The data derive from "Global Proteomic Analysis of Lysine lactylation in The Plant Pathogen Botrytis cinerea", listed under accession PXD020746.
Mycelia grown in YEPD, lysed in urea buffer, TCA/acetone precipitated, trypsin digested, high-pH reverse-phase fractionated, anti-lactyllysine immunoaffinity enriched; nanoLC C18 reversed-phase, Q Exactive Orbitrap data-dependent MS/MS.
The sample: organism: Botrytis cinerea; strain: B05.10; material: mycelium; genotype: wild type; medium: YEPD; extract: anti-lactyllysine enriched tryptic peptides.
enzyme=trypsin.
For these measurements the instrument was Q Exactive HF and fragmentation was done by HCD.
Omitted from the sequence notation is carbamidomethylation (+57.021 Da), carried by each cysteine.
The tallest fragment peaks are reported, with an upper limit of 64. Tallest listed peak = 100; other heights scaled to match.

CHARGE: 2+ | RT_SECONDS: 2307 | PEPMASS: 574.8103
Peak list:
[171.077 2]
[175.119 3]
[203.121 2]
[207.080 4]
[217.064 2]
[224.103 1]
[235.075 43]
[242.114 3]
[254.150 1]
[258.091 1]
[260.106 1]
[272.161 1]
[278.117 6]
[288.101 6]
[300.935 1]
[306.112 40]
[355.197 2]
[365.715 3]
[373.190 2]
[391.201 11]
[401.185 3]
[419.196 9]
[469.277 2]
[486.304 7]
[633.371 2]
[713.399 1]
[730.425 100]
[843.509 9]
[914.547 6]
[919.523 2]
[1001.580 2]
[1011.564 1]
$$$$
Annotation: {"730.425": "y5", "235.075": "b2", "306.112": "b3", "391.201": "a4", "843.509": "y6", "419.196": "b4", "486.304": "y3", "278.117": "a3", "288.101": "b3-H2O", "914.547": "y7", "207.080": "a2", "175.119": "y1", "365.715": "y5^2", "242.114": "b3-CH4SO", "401.185": "b4-H2O", "1001.580": "y8", "469.277": "y3-NH3", "633.371": "y4", "217.064": "b2-H2O", "355.197": "b4-CH4SO", "171.077": "b2-CH4SO", "272.161": "int. SAI", "713.399": "y5-NH3", "254.150": "int. SAI-H2O"}
Sequence: M[Oxidation]SAIPFPK[hydroxyisobutyryl]R [highly likely, 90%]
Mods: oxidation on M1 and hydroxyisobutyrylation on K8 | Calculated mass: 1147.6060 Da | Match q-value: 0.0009 | Order not shown by the fragments: P7-K8